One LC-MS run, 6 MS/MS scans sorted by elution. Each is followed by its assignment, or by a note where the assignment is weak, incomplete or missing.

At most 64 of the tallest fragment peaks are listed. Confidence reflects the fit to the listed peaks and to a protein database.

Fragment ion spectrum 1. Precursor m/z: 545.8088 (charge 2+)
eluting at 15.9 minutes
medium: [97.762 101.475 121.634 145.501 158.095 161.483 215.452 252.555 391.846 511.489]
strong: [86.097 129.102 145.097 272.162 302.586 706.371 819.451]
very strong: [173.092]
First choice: TAVLSTTAQAK
Probability: 0.90
Also possible: -
Identified fragments: b(2) (173.092), a(2) (145.097), y(7) (706.371), imm. L/I (86.097), y(8) (819.451), y(1)-H2O (129.102), b(3) (272.162)

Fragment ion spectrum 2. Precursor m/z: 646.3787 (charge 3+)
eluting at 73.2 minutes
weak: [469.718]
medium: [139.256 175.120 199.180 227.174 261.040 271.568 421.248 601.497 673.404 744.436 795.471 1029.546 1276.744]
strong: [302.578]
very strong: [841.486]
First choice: LLVGQNGILSTPAASNLIR
Probability: 0.90
Also possible: -
Identified fragments: y(8) (841.486), y(8) 2+ (421.248), a(2) (199.180), b(2) (227.174), y(6) (673.404), y(1) (175.120), y(7) (744.436), b(8) (795.471)

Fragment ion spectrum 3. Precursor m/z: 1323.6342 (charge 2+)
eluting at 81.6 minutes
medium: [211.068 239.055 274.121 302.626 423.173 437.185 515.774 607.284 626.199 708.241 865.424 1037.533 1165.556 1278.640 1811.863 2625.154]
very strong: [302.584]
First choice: LC[Carbamidomethyl]YVALDFEQEIQTASQSSSLEK
Probability: 0.90
Also possible: -
Identified fragments: b(3) (437.185), y(11) (1165.556), y(16) (1811.863), b(2) (274.121), y(8) (865.424), y(12) (1278.640), b(5) (607.284)

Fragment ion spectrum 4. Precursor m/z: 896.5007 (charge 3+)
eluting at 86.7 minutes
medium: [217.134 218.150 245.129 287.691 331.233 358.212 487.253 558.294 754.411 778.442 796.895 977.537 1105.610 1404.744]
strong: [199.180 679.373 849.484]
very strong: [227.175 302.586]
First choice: LLLPFLEATLATGNQQQAVYNALAK
Probability: 0.90
Also possible: -
Identified fragments: b(2) (227.175), a(2) (199.180), y(6) (679.373), y(8) (849.484), y(9) (977.537), y(2) (218.150), y(7) (778.442), internal-PF (245.129), internal-PFLE (487.253), y(10) (1105.610), internal-LPF (358.212), internal-PF-CO (217.134), y(3) (331.233), internal-PFLEA (558.294)

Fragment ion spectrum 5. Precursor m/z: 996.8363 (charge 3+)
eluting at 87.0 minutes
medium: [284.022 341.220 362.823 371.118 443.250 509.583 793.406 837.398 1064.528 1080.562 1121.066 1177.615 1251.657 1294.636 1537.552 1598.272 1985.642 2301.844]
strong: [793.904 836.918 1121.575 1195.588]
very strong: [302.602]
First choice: VDGSEFLINLIDSPGHVDFSSEVTAALR
Probability: 0.90
Also possible: -
Identified fragments: y(21) 2+ isotope (1121.575), y(15) 2+ isotope (793.904), y(16) 2+ (836.918), y(11) (1195.588), y(20) 2+ (1064.528), y(22) 2+ (1177.615), y(21) 2+ (1121.066), y(12) (1294.636), y(10) (1080.562), y(15) 2+ (793.406)

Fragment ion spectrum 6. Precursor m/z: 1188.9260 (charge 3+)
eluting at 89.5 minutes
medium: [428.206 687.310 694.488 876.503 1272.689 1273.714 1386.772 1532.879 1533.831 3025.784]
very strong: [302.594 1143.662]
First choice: ADC[Carbamidomethyl]GIAVEGATEAAQSSSDIVFLEPGLSTIIDSIK
Probability: 0.60
Also possible: none of these - 0.40
Identified fragments: y(11) (1143.662), b(7) (687.310), y(12) (1272.689), y(8) (876.503), y(14) (1532.879)

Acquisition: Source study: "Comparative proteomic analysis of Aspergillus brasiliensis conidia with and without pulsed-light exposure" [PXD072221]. Sample: Aspergillus brasiliensis CBS 101740. Sample conditions: strain: CBS 101740; material: conidia; treatment: untreated control; dose: 0 J/cm2. Digestion enzyme: trypsin. Instrument used: Q Exactive HF.